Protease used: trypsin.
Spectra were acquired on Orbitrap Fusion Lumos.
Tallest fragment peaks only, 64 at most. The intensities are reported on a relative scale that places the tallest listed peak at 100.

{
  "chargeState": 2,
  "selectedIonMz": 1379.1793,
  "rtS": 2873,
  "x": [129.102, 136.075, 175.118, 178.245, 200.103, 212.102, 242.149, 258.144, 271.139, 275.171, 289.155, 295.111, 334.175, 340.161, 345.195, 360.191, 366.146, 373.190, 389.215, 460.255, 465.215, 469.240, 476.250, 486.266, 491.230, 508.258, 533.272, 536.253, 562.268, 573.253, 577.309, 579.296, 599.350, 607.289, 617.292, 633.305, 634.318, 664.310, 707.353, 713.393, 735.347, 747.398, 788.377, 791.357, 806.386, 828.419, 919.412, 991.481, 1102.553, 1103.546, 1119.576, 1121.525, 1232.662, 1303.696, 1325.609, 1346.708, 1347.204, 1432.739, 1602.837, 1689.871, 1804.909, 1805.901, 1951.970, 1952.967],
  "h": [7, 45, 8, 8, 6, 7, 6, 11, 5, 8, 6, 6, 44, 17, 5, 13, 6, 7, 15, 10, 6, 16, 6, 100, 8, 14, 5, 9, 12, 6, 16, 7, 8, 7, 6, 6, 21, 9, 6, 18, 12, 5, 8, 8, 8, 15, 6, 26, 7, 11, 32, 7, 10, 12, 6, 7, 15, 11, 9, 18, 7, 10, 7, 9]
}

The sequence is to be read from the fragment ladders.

A neutral mass of 2756.344 Da follows from the precursor at m/z 1379.1793 with charge 2+.

y ladder, starting at 19.018 for water plus a proton, read from the C-terminus:
y2 275.171: +256.153 = possibly K + Q
y3 389.215: +114.044 = N
y4 486.266: +97.051 = P
y5 599.350: +113.084 = L/I
y6 713.393: +114.043 = N
y7 828.419: +115.026 = D
y8 991.481: +163.062 = Y
y9 1119.576: +128.095 = K
y10 1232.662: +113.086 = L/I
y11 1303.696: +71.034 = A
y12 1432.739: +129.043 = E
y14 1602.837: +170.098 = possibly A + V, or G + L/I
y15 1689.871: +87.034 = S
y16 1804.909: +115.038 = D
y17 1951.970: +147.061 = F
From the last y ion to the whole peptide (MH+): 805.38 = a stretch that the mass alone does not identify

b series (read from the N-terminus; start 1.007, a proton):
b(n) 334.175: +333.168 = possibly F + W
b(n) 465.215: +131.040 = M
b(n) 536.253: +71.038 = A
b(n) 607.289: +71.036 = A
b(n) 664.310: +57.021 = G
b(n) 735.347: +71.037 = A
b(n) 806.386: +71.039 = A
b(n) 1325.609: +519.223 = a stretch that the mass alone does not identify

The steps fix <333.168>MAAGAAFDS<170.098>EALKYDNLPN<256.153>, where a mass stands for residues that they leave open. Read L as L or I.

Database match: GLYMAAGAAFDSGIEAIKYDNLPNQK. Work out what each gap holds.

333.168 = GLY (calculated 333.169)
170.098 = GI (calculated 170.106)
256.153 = QK (calculated 256.154)
Total: 2756.348 Da calculated, 2756.344 Da from the precursor.

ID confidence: 0.99
Peak assignments: [(129.102, "y1-H2O"), (136.075, "Imm-Y"), (200.103, "internal AAG"), (212.102, "internal PN"), (258.144, "y2-NH3"), (271.139, "internal AAGA"), (275.171, "y2"), (295.111, "internal YM"), (334.175, "b3"), (340.161, "internal PNQ"), (366.146, "internal YMA"), (389.215, "y3"), (465.215, "b4"), (469.240, "y4-NH3"), (486.266, "y4"), (508.258, "a5"), (536.253, "b5"), (579.296, "a6"), (599.350, "y5"), (607.289, "b6"), (664.310, "b7"), (707.353, "a8"), (713.393, "y6"), (735.347, "b8"), (788.377, "b9-H2O"), (806.386, "b9"), (828.419, "y7"), (991.481, "y8"), (1102.553, "y9-NH3"), (1119.576, "y9"), (1232.662, "y10"), (1303.696, "y11"), (1325.609, "b14"), (1432.739, "y12"), (1602.837, "y14"), (1689.871, "y15"), (1804.909, "y16"), (1805.901, "y16 isotope"), (1951.970, "y17"), (1952.967, "y17 isotope")]